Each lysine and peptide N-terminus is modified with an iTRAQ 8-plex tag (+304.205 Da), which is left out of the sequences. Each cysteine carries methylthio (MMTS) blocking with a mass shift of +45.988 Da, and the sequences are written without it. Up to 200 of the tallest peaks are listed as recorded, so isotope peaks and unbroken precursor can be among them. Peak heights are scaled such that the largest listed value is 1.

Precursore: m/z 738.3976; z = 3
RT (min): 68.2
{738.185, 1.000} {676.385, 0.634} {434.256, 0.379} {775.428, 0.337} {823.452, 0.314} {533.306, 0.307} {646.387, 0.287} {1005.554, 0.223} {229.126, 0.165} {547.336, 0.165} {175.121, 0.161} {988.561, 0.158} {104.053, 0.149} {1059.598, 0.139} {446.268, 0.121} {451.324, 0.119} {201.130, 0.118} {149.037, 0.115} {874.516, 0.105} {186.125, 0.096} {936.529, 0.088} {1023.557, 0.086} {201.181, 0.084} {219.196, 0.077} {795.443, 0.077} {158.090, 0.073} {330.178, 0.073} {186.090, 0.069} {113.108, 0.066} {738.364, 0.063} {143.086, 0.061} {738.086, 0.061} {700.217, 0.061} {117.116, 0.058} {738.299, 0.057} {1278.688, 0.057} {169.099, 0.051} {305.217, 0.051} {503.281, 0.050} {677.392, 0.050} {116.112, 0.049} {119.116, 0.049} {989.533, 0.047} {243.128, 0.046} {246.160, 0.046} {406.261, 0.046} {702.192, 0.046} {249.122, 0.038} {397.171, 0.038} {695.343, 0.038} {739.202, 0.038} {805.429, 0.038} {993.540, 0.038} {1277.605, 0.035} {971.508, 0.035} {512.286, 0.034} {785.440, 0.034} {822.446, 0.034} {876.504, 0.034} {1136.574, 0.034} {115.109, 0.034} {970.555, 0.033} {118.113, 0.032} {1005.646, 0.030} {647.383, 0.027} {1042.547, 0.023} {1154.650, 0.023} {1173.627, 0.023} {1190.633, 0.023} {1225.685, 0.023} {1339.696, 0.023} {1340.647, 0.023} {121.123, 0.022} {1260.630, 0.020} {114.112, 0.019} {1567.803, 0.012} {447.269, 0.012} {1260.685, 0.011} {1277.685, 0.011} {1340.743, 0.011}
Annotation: 175.121 (y1), 246.160 (y2), 446.268 (y4), 533.306 (y5), 646.387 (y6), 775.428 (y7), 874.516 (y8), 988.561 (y9), 1059.598 (y10), 1190.633 (y11), 434.256 (b1), 547.336 (b2), 676.385 (b3), 823.452 (b4), 936.529 (b5), 1023.557 (b6), 1339.696 (b9), 1567.803 (b11), 158.090 (y1-NH3), 229.126 (y2-NH3), 971.508 (y9-NH3), 1042.547 (y10-NH3), 1260.630 (y12-NH3), 805.429 (b4-H2O), 1005.554 (b6-H2O), 1136.574 (b7-H2O), 406.261 (a1), 104.053 (Imm-M), 113.108 (reporter), 114.112 (reporter), 115.109 (reporter), 116.112 (reporter), 117.116 (reporter), 118.113 (reporter), 119.116 (reporter), 121.123 (reporter), 447.269 (y4 isotope), 677.392 (b3 isotope)
Sequence: ELEFLSMANVELSSLAR
Posterior probability: 99%
Formula: C90[13C]7H161N24[15N]O31S; Theoretical neutral mass: 2212.1716 Da; Share of listed intensity explained: 60%; Bond coverage: 15 of 16; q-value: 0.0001; From protein: Acidic leucine-rich nuclear phosphoprotein 32 family member E (ANP32E, Q9BTT0); Protein positions: 43-59; Taxon: Homo sapiens; Precursor neutral mass: 2212.171 Da; Order not shown by the fragments: S14-L15

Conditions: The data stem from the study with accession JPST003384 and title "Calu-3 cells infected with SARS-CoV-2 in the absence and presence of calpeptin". Sample from Homo sapiens. Sample conditions: strain: Calu-3; material: cells. Digestion of the proteins employed trypsin. Instrument of acquisition: TripleTOF 5600.